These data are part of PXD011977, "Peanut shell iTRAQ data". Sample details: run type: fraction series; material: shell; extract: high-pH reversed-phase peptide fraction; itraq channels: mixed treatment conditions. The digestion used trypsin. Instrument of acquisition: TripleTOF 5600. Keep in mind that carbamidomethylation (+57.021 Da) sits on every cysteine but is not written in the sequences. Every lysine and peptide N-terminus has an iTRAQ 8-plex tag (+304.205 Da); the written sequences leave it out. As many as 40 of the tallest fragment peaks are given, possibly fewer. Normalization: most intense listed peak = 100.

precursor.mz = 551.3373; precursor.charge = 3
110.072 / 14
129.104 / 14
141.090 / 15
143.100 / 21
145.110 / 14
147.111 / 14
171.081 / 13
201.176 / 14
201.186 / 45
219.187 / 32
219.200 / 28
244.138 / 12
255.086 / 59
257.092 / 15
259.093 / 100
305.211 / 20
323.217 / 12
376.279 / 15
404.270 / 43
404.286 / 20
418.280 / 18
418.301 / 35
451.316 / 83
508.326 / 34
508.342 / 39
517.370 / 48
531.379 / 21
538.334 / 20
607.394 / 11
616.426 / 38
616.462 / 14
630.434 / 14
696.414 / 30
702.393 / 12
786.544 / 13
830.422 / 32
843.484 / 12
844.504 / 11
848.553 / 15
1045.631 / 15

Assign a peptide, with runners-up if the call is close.
VIVLGDSGVGK, fairly confident, 85%; VVLIGDSGVGK, doubtful, 10%
Different peptides fit this precursor.

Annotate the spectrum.
a1	376.28
b1	404.29
y1	451.32
y2	508.34
b2	517.37
b3	616.43
b5	786.54
b8	1045.63

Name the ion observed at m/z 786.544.
The peak at m/z 786.544 is the ion b5, which here means the first 5 residues (VIVLG), charge 1+.

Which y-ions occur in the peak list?
y1 and y2.

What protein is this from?
Ras-related protein Rab7 (Ahy_A09g041602, A0A445BD97), residues 11 to 21; the same sequence is also encoded elsewhere (other genes: 3).